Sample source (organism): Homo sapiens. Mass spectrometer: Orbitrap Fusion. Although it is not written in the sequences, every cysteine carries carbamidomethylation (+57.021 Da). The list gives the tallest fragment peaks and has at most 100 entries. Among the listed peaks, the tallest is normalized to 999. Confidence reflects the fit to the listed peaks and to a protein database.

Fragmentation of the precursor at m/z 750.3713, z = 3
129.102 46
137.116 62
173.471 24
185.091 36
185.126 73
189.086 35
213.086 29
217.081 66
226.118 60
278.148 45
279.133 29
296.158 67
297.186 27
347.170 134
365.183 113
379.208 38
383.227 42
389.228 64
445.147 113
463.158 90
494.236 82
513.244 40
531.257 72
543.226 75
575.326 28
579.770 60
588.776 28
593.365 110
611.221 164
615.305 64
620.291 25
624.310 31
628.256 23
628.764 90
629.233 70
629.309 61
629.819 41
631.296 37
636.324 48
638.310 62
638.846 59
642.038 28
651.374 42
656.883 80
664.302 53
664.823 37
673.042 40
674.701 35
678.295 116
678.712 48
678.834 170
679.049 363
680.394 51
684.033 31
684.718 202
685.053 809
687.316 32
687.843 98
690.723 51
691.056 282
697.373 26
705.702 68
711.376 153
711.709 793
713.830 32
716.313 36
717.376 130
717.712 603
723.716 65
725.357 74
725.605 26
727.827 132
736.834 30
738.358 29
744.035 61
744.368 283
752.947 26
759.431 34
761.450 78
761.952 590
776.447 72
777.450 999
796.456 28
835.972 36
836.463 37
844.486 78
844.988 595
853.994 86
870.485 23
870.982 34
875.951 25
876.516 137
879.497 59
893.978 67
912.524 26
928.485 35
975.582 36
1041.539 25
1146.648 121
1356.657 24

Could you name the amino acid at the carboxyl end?
Arginine (R)

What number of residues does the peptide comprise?
19 residues in total.

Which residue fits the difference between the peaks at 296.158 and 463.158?
The distance between the peaks is 167.000, which fits the residue mass of serine (S) with phosphorylation, 166.998.

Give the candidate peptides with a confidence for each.
#1 ER(+10.01)S(+79.97)PS(+79.97)PLR(+10.01)GNVVPSPLPTR(+10.01) (high)

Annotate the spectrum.
185.126: y1 +R(+10.01), 383.227: y3 +PT, 593.365: y5 +PL, 297.186: y5^2+, 680.394: y6 +S, 777.450: y7 +P, 389.228: y7^2+, 876.516: y8 +V, 975.582: y9 +V, 1146.648: y11 +GN, 656.883: y12^2+ +R(+10.01), 761.952: y14^2+ +PL, 893.978: y16^2+ +PS(+79.97), 296.158: b2 +ER(+10.01), 463.158: b3 +S(+79.97), 736.834: b12^2+, 759.431: y7-H2O, 752.947: y14-H2O^2+, 796.456: y15-H3PO4^2+, 844.988: y16-H3PO4^2+, 928.485: y17-H3PO4^2+, 278.148: b2-H2O, 279.133: b2-NH3, 365.183: b3-H3PO4, 445.147: b3-H2O, 629.233: b5-H3PO4, 543.226: b8-H2O^2+, 588.776: b10-H3PO4^2+, 628.764: b10-H2O^2+, 638.310: b11-H3PO4^2+, 678.295: b11-H2O^2+, 687.843: b12-H3PO4^2+, 727.827: b12-H2O^2+, 717.712: parent-H3PO4^3+, 744.368: parent-H2O^3+, 185.091: int(PS)